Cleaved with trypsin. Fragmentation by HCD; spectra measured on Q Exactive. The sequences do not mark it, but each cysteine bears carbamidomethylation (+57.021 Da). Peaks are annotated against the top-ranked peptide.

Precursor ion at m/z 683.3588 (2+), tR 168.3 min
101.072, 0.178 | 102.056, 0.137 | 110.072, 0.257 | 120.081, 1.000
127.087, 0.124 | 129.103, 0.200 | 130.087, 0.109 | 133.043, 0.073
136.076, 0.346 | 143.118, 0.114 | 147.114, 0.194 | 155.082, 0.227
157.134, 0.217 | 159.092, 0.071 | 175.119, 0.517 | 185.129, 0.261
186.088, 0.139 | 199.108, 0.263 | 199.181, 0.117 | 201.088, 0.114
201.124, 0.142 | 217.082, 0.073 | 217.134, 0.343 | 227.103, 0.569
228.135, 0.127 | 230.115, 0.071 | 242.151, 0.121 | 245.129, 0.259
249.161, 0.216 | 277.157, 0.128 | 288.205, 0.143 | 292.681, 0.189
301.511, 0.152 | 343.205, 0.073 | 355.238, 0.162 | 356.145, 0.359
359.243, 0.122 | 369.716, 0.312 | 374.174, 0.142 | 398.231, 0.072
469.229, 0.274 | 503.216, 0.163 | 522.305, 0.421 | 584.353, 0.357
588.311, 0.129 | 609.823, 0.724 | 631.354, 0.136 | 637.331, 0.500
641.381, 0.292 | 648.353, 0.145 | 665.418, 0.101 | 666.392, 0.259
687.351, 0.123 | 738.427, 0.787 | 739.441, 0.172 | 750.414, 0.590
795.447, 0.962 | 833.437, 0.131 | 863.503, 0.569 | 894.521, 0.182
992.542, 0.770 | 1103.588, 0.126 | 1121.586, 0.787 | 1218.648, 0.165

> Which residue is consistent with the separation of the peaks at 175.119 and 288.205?
The gap amounts to 113.086; the matching residue is leucine or isoleucine (L/I) at residue mass 113.084.

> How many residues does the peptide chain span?
Number of residues: 11.

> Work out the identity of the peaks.
175.119	y1
288.205	y2
359.243	y3
522.305	y4
637.331	y5
750.414	y6
863.503	y7
992.542	y8
1121.586	y9
1218.648	y10
609.823	y10++
245.129	b2
374.174	b3
503.216	b4
1103.588	y9-H2O
217.134	a2
157.134	internal AL-CO
185.129	internal AL
199.108	internal PE-CO
227.103	internal PE
356.145	internal PEE
469.229	internal PEEL
102.056	immonium E
120.081	immonium F
136.076	immonium Y

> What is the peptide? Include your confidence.
FPEELIDYALR
Certainty: 0.99

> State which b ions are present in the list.
b2, b3 and b4.

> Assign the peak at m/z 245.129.
m/z 245.129 = b2; the first 2 residues (FP), charge 1+.